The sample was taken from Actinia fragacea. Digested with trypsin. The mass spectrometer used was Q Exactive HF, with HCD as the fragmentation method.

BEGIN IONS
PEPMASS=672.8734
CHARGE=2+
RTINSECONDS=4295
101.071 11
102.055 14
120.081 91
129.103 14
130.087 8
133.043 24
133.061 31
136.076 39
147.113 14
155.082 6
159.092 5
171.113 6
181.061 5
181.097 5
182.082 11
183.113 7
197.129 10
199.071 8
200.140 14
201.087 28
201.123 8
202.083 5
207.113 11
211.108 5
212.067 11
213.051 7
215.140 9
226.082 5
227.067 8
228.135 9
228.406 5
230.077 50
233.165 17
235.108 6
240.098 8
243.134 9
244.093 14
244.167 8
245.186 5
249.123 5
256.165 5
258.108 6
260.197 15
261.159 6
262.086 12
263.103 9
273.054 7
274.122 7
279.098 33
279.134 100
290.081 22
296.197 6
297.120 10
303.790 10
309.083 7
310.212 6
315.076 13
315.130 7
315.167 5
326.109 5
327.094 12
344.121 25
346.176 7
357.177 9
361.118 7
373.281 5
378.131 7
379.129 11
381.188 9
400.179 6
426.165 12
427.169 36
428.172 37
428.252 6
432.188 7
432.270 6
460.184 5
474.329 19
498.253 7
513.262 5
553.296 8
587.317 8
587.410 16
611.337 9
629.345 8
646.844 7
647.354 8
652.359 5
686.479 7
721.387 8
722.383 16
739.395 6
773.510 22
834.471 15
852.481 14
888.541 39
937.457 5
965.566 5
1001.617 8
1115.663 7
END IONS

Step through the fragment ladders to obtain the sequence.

At charge 2+, a precursor m/z of 672.8734 gives a neutral mass of 1343.732 Da.

y ions, from the C-terminus, starting at water plus a proton (19.018):
y1 147.113: +128.095 = K
y2 260.197: +113.084 = L/I
y3 373.281: +113.084 = L/I
y4 474.329: +101.048 = T
y5 587.410: +113.081 = L/I
y6 686.479: +99.069 = V
y7 773.510: +87.031 = S
y8 888.541: +115.031 = D
y9 1001.617: +113.076 = L/I
y10 1115.663: +114.046 = N
Delta (MH+ - last y): 229.08 = a gap that could be D + N

The b-ion series, read from the N-terminus, with a start of 1.007 (one proton):
b2 230.077: +229.070 = a gap that could be D + N
b3 344.121: +114.044 = N

So far the sequence reads (229.070 Da)NLDSVLTLLK, with masses in place of the unread parts. L = Leu or Ile.

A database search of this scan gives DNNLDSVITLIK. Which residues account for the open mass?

Gap 229.070 -> DN (229.070)
Peptide mass: 1343.730 Da (calculated).

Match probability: 99%
Peak assignments: 129.10: y1-H2O; 130.09: y1-NH3; 147.11: y1; 202.08: a2; 212.07: b2-H2O; 213.05: b2-NH3; 230.08: b2; 260.20: y2; 326.11: b3-H2O; 327.09: b3-NH3; 344.12: b3; 373.28: y3; 474.33: y4; 587.41: y5; 686.48: y6; 773.51: y7; 888.54: y8; 1001.62: y9; 1115.66: y10